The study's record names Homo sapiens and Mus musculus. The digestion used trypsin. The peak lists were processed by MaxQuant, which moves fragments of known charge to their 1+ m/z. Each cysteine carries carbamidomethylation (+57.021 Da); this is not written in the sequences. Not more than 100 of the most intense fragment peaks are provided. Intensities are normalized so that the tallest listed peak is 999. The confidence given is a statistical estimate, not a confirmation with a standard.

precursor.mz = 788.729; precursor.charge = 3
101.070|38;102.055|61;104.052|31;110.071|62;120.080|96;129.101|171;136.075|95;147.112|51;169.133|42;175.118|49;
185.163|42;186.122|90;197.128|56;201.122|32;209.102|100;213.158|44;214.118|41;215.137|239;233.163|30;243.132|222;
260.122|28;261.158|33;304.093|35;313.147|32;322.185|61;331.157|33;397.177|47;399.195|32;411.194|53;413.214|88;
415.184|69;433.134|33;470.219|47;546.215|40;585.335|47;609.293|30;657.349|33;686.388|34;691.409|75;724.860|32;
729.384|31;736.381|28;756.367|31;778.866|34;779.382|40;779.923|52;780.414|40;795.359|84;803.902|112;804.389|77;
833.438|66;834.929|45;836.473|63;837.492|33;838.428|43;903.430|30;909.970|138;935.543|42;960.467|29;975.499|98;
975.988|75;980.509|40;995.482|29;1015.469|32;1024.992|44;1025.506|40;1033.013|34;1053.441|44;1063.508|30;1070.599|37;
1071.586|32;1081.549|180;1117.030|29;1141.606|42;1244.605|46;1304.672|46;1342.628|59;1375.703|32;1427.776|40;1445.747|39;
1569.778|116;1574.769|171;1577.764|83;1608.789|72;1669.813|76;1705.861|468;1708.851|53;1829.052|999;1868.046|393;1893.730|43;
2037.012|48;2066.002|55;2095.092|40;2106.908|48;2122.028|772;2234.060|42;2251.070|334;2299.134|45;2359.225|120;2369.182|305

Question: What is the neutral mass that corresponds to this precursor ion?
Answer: The expression (m/z − 1.00728) × 3 evaluates to 2363.165 Da.

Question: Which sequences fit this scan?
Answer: IEGDMIVCAAYAHELPKYGVK
How sure: 99%

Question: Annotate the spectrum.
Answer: 102.055 (imm. E), 104.052 (imm. M), 110.071 (imm. H), 129.101 (y1-H2O), 136.075 (imm. Y), 147.112 (y1), 215.137 (a2), 243.132 (b2), 304.093 (internal-GDM), 415.184 (b4), 433.134 (internal-EGDM), 546.215 (b5), 691.409 (y6), 803.902 (y14 2+), 909.970 (y16 2+), 975.499 (y17 2+), 1033.013 (y18 2+), 1070.599 (y9), 1117.030 (y20-H2O 2+), 1304.672 (y11), 1705.861 (y15), 2122.028 (y19), 2234.060 (y20-NH3), 2251.070 (y20)

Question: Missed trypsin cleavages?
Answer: 1 left uncut: after K17.

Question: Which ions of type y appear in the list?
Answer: y1, y6, y9, y11, y14, y15, y16, y17, y18, y19 and y20.